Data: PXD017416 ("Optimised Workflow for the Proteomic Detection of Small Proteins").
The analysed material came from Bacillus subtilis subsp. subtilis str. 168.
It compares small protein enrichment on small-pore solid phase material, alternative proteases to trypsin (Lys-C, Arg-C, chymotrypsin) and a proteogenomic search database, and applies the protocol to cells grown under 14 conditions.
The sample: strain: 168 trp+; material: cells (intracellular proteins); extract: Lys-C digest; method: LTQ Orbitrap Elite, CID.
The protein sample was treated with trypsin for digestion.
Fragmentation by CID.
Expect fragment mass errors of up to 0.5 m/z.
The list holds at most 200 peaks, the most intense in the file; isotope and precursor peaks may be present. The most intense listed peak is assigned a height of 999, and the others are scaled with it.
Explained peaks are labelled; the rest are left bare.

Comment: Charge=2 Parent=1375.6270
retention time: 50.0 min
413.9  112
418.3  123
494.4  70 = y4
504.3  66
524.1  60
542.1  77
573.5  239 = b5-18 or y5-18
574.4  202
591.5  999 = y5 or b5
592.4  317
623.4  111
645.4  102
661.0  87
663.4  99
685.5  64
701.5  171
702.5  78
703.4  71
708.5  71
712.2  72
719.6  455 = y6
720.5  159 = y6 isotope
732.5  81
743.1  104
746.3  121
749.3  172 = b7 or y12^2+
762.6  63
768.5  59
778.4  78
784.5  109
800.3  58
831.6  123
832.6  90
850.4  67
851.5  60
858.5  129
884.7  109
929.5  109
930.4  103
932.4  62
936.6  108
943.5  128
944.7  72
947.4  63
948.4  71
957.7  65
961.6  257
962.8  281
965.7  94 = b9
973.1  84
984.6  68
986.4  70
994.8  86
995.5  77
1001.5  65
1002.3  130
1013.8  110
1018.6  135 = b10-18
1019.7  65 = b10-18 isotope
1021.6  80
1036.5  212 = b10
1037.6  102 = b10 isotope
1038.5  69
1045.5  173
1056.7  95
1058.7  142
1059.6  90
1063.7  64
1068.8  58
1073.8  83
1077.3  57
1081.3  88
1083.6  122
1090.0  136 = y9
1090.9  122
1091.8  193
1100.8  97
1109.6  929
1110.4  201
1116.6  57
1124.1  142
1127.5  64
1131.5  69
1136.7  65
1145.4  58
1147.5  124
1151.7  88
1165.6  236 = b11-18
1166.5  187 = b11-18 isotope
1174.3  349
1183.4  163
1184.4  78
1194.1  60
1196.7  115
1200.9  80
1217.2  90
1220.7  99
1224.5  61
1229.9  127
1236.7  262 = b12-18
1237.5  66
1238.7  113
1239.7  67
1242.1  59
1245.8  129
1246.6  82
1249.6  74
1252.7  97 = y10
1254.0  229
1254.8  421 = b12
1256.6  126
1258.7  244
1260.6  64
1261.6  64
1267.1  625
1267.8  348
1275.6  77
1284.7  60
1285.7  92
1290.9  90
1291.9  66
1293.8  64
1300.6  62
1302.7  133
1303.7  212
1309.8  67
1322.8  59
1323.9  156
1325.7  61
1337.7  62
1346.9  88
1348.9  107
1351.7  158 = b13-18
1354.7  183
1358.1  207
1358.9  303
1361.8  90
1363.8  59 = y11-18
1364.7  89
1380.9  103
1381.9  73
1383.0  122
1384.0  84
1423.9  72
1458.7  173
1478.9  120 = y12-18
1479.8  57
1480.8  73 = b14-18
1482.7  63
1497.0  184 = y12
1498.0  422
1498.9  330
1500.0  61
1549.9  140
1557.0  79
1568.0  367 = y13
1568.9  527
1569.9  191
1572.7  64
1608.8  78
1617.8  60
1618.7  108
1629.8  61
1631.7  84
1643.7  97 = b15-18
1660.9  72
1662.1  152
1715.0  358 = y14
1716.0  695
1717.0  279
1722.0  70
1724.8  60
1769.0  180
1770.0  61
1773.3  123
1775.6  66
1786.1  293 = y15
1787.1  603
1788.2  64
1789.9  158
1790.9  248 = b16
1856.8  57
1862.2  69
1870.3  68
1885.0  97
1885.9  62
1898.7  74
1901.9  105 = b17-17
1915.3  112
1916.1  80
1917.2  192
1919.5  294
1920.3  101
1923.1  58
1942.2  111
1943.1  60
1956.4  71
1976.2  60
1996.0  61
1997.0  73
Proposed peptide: SMWEGASSEAFADQ(+0.98)YEQLKPSFIK (prob. 0.45); or SMWEGASSEAFADQYEQ(+0.98)LKPSFIK (prob. 0.35); or something unlisted (prob. 0.20)
Protein match: Protein YukE (yukE, C0SP85)
Location: 42-65
Species: Bacillus subtilis